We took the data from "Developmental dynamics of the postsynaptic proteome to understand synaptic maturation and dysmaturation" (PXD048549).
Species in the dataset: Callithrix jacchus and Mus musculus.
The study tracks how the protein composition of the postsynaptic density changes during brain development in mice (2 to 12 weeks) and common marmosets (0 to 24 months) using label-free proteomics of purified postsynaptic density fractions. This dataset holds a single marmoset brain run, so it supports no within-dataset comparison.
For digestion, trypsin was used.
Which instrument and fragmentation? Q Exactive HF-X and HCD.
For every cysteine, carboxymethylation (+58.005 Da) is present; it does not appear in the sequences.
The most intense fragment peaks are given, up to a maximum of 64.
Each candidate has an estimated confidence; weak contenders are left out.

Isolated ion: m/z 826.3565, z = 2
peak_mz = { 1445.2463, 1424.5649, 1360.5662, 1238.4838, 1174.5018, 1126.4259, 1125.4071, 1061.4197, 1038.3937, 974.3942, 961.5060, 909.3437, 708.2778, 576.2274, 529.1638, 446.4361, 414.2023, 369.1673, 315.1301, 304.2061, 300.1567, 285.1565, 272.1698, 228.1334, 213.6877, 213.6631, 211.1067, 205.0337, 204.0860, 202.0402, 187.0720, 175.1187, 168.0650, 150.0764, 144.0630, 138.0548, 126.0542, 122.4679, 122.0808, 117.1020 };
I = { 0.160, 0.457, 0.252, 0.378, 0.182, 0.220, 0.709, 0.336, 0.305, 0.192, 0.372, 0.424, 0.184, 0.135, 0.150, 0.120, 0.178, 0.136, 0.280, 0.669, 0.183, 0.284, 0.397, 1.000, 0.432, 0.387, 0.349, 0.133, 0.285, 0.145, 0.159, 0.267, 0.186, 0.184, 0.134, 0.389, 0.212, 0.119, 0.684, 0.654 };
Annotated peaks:
mz,ion
175.12,y1 +R
272.17,y2 +P
708.28,y6
909.34,y8 +SN
1038.39,y9 +E
1424.56,y13
228.13,b2 +VQ
285.16,b3 +G
414.20,b4 +E
974.39,y9-CH4SO
1360.57,y13-CH4SO
211.11,b2-NH3
300.16,internal GEL
315.13,internal QGE
Candidate: VQGELSESNCGAM[+15.9949]PR - 99%
Chemical formula: C64H106N20O27S2 | Calculated monoisotopic mass: 1650.6978 Da | Precursor error: +0.4 ppm | Backbone bonds with an ion: 8 of 14 | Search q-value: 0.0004 | Neutral mass: 1650.698 Da